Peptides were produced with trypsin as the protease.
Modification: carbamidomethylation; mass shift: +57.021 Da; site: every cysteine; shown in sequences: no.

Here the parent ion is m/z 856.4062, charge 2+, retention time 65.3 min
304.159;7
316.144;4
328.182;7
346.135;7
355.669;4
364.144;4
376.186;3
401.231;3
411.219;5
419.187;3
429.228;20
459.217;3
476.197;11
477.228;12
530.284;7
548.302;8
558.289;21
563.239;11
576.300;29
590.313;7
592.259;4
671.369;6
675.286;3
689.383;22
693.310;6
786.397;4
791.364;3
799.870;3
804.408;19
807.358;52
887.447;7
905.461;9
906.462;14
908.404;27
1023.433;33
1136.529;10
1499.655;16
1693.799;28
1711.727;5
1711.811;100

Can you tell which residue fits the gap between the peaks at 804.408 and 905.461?
The gap is 101.053, which matches threonine (T), residue mass 101.048.

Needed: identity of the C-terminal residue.
R, that is, arginine.

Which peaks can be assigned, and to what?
[(304.159, "y2"), (419.187, "y3"), (563.239, "y5"), (807.358, "y7"), (908.404, "y8"), (1023.433, "y9"), (1499.655, "y13"), (799.870, "y14++"), (328.182, "b3"), (429.228, "b4"), (576.300, "b5"), (689.383, "b6"), (804.408, "b7"), (905.461, "b8"), (411.219, "b4-H2O"), (558.289, "b5-H2O"), (671.369, "b6-H2O"), (786.397, "b7-H2O"), (887.447, "b8-H2O"), (548.302, "a5"), (1711.811, "precursor"), (376.186, "int FLD"), (477.228, "int DTFL")]

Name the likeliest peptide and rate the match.
1. IVDTFLDTPFSGDER 99%

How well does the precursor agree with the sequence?
The calculated value is m/z 856.4123, and the resulting error is -7.1 ppm.